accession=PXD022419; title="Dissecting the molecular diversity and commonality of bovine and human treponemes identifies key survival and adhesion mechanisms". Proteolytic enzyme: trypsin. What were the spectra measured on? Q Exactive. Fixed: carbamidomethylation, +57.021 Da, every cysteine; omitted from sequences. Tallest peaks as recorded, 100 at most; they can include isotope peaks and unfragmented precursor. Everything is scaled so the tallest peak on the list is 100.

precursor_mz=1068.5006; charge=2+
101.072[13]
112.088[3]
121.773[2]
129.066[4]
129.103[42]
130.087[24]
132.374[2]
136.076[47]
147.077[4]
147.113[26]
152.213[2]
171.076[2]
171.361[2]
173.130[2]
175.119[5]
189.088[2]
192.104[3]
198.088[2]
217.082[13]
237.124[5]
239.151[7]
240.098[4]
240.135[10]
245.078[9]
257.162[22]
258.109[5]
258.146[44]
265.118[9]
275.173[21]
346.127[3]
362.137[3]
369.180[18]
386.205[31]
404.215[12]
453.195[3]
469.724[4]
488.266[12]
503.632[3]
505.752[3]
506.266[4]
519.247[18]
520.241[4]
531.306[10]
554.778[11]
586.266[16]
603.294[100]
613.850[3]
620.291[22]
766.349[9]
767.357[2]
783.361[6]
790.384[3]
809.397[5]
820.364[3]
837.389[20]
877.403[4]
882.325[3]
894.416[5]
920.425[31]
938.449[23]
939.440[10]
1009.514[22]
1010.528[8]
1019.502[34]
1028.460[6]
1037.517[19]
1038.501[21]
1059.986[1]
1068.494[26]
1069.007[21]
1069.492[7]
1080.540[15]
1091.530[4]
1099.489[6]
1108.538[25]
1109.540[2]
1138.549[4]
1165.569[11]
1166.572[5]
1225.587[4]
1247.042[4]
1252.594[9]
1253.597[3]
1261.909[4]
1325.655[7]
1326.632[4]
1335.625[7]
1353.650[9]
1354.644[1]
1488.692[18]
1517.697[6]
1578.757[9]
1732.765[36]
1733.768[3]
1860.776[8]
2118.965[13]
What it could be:
1) RTVMDYATVAGSTYTDEQK 0.99
Formula: C90H142N24O34S; Calculated mass: 2134.9841 Da; Precursor mass error: +1.2 ppm; Bond coverage: 15 of 18; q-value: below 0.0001; Protein: Flagellar filament outer layer protein (HMPREF9195_02104, A0AA87TE87); Measured neutral mass: 2134.987 Da; Order not shown by the fragments: R1-M4
Peaks accounted for: 101.072 [Q immonium], 112.088 [R-NH3 immonium], 129.066 [int(AG)], 129.103 [y1-H2O], 130.087 [y1-NH3], 136.076 [Y immonium], 147.113 [y1], 171.076 [int(ST-H2O)], 189.088 [int(ST)], 217.082 [int(TD)], 237.124 [int(TY-CO)], 240.098 [int(EQ-H2O)], 245.078 [int(DE)], 257.162 [y2-H2O], 258.109 [int(EQ)], 258.146 [y2-NH3], 265.118 [int(TY)], 275.173 [y2], 346.127 [int(TDE)], 386.205 [y3-H2O], 404.215 [y3], 488.266 [b4], 519.247 [y4], 554.778 [b10++], 586.266 [b5-NH3], 603.294 [b5], 620.291 [y5], 766.349 [b6], 767.357 [b6 isotope], 783.361 [y6], 809.397 [b15++], 820.364 [b7-NH3], 837.389 [b7], 920.425 [b8-H2O], 938.449 [b8], 1009.514 [a9], 1019.502 [b9-H2O], 1028.460 [y9], 1037.517 [b9], 1059.986 [p-NH3++], 1091.530 [b10-NH3], 1099.489 [y10], 1108.538 [b10], 1109.540 [b10 isotope], 1165.569 [b11], 1166.572 [b11 isotope], 1252.594 [b12], 1253.597 [b12 isotope], 1325.655 [a13], 1335.625 [b13-H2O], 1353.650 [b13], 1354.644 [b13 isotope], 1732.765 [b16], 1733.768 [b16 isotope]